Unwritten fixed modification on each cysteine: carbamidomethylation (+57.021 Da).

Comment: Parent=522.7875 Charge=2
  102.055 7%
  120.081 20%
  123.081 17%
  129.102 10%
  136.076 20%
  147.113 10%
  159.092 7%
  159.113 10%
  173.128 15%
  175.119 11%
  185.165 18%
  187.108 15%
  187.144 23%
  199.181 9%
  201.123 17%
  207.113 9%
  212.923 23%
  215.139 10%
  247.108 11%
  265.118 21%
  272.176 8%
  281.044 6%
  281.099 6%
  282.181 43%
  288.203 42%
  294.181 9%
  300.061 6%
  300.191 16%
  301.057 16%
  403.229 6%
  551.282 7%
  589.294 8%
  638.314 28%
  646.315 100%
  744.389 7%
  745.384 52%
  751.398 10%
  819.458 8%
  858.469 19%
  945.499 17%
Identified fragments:
- 175.119: y1+ +R
- 288.203: y2+ +L
- 403.229: y3+ +D
- 589.294: y5+ +AD
- 646.315: y6+ +G
- 745.384: y7+ +V
- 858.469: y8+ +L
- 945.499: y9+ +S
- 187.108: b2+ +VS
- 300.191: b3+ +L
- 282.181: b3-H2O+
- 159.113: a2+
- 173.128: internal SL-CO
- 201.123: internal SL
Rank 1: VSLVGADDLR (very strong, 99%)
Formula: C44H77N13O16; Theoretical neutral mass: 1043.5611 Da; Precursor mass error: -0.6 ppm; Explained intensity: 53%; Bonds covered: 8 of 9; Taxon: Homo sapiens; Neutral mass: 1043.560 Da; Order taken from the database: A6-D7

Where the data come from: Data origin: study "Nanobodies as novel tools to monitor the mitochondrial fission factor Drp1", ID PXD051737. Biological source: Homo sapiens. The sample: strain: U2OS; material: cell lysate pull-down (bound fraction); extract: nanotrap immunoprecipitation. Digestion enzyme: trypsin. These spectra were measured on Q Exactive HF. The peak lists were processed by MaxQuant, which moves fragments of known charge to their 1+ m/z.